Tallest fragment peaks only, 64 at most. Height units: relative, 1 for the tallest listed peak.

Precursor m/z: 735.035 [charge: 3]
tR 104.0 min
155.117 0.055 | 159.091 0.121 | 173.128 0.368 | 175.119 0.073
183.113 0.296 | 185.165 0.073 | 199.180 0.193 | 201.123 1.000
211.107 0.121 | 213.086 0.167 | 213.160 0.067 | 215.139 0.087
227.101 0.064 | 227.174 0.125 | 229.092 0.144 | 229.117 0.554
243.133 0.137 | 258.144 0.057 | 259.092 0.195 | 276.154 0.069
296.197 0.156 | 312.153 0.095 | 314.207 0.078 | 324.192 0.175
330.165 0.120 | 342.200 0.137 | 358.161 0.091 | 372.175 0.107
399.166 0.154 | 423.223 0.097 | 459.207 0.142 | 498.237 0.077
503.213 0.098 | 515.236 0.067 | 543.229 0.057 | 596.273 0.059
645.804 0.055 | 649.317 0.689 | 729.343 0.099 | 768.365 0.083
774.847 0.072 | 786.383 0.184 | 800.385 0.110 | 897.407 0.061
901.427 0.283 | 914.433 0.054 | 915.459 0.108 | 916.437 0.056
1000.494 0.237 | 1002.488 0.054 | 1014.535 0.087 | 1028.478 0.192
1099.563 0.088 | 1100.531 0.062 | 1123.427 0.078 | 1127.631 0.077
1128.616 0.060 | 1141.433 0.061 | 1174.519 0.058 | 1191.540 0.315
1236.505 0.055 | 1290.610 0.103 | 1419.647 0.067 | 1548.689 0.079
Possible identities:
1. EVLLSIEDIYNQHPEFEK | 99%
PTMs: none
Elemental formula: C100H151N23O33
Theoretical neutral mass: 2202.0845 Da
Share of listed intensity explained: 57%
Cleavages seen: 10 of 17
Order taken from the database: E1-V2, L4-I6, D8-I9, Q12-H13, P14-E15, E17-K18
Ions assigned: VL-CO internal (185.17) | LL-CO internal (199.18) | a2 (201.12) | b2-H2O (211.11) | VL internal (213.16) | IE-CO internal (215.14) | PE internal (227.10) | LL internal (227.17) | b2 (229.12) | IE internal (243.13) | y2-H2O (258.14) | y2 (276.15) | SIE-H2O internal (312.15) | a3 (314.21) | b3-H2O (324.19) | SIE internal (330.17) | b3 (342.20) | IED internal (358.16) | y3 (423.22) | PEFE internal (503.21) | YNQH internal (543.23) | y9²⁺ (596.27) | y5 (649.32) | y6-H2O (768.37) | y12²⁺ (774.85) | y7-NH3 (897.41) | y7 (914.43) | y8 (1028.48) | y9-NH3 (1174.52) | y9 (1191.54) | y11 (1419.65) | y12 (1548.69)
Apparently also in the isolation window: SGSFYHTC(cam)GGSLIAPDWVVTAGHC(cam)ISR [z=4] - y1 (175.12) | y6 (729.34) | y7 (800.39) | y8 (901.43) | y9 (1000.49) | y10 (1099.56) | b11 (1141.43)

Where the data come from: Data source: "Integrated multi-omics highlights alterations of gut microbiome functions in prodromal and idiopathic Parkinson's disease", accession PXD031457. The proteins were cleaved with trypsin. What were the spectra measured on? Q Exactive HF.